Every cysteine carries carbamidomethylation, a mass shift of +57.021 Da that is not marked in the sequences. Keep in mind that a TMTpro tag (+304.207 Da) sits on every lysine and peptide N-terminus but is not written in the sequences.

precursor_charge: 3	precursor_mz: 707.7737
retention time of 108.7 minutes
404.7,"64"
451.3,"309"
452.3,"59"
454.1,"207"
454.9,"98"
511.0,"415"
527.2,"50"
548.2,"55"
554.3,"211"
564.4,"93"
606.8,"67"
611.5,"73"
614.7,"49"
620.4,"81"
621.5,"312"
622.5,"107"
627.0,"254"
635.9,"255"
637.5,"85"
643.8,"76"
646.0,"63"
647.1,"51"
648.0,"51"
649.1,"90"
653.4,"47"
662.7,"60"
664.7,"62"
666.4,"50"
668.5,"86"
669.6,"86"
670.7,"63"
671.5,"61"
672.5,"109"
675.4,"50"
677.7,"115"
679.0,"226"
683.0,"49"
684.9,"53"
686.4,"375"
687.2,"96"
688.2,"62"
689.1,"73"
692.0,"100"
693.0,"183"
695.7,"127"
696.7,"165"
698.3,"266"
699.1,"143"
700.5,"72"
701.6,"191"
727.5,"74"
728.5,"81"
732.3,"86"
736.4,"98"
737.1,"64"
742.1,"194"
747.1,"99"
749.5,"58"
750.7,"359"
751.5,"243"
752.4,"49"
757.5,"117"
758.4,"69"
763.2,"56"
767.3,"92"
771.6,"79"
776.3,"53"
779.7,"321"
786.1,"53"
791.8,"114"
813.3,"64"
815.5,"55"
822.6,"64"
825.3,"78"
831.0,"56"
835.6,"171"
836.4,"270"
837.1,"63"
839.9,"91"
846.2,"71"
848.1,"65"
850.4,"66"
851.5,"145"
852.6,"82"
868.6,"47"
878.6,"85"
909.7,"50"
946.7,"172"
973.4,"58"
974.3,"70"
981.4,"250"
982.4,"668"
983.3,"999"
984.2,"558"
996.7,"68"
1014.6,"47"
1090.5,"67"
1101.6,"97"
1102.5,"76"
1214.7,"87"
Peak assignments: 451.3 (y1); 452.3 (y1 13C); 511.0 (b4++); 554.3 (b5++); 564.4 (y2); 621.5 (y3); 622.5 (y3 13C); 627.0 (b6-H2O++); 635.9 (b6++); 686.4 (b7++); 693.0 (y10++); 742.1 (b8-H2O++); 750.7 (y4); 779.7 (b9++); 836.4 (b10++); 851.5 (y5); 852.6 (y5 13C); 1014.6 (y6); 1101.6 (y7); 1102.5 (y7 13C); 1214.7 (y8)
Top candidate: KAVISYTEGLK, secure, 99%
Monoisotopic mass: 2120.3027 Da
Precursor error: -1.6 ppm
Explained intensity: 32%
Taxon: Homo sapiens
Neutral mass: 2120.299 Da
Residues the ladder does not order: A2-V3

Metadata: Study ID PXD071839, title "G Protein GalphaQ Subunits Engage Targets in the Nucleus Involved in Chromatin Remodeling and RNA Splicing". Species sampled: Homo sapiens. Experimental condition: strain: HEK293A; material: cells; extract: streptavidin pulldown of biotinylated proteins; multiplexed conditions: Galphaq(Q209L)-TurboID, Galphaq(wild type)-TurboID, TurboID-CaaX control. Proteolysis: trypsin. Precursors were fragmented using CID; instrument: Orbitrap Fusion. Low-resolution MS/MS; allow 0.5 m/z on fragment masses.